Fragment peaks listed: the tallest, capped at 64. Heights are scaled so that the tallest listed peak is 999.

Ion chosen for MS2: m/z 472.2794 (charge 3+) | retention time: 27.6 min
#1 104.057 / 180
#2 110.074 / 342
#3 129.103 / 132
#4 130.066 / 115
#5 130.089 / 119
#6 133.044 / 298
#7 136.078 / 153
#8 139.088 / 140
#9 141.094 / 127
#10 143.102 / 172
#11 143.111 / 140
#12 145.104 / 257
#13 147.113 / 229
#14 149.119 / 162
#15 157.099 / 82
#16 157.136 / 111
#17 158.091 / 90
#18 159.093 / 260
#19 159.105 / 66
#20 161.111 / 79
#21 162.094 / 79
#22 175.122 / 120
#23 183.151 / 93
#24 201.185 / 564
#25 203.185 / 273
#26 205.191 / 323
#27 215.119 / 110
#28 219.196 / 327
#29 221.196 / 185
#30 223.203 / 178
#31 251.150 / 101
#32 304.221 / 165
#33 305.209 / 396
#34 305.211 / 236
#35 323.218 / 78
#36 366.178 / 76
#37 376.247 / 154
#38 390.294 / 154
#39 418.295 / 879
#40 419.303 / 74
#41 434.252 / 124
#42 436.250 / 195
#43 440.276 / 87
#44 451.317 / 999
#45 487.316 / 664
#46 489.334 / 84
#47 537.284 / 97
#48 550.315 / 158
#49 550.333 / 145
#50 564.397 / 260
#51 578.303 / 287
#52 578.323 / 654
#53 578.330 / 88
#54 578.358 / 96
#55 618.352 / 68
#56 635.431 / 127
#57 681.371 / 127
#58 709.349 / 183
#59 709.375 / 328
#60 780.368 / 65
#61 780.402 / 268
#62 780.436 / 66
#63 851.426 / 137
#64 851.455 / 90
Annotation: y1 +K(itraq8) at 451.317, y2 +L at 564.397, y3 +A at 635.431, b1 +(itraq8)-L at 418.295, b2 +C(cam) at 578.330, b3 +M at 709.375, b4 +A at 780.402, b5 +A at 851.455, a1 at 390.294, a2 at 550.333, a3 at 681.371, C(cam) immonium at 133.044, whole tag at 305.211
Sequence: (itraq8)-LC(cam)MAALK(itraq8)
Estimated probability: 99%
Also possible: none in contention
Formula: C48[13C]14H111N15[15N]2O15S2
Monoisotopic mass: 1413.8297 Da
Bonds covered: 6 of 6
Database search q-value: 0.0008
Precursor neutral mass: 1413.816 Da

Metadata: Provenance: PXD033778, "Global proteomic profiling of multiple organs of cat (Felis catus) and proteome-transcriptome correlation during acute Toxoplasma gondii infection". Sample organism: Felis catus. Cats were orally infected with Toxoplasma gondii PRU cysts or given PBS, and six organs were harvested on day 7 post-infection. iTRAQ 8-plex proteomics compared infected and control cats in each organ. Sample details: time: 7 days post-infection. The protease here was trypsin. Source instrument: TripleTOF 5600.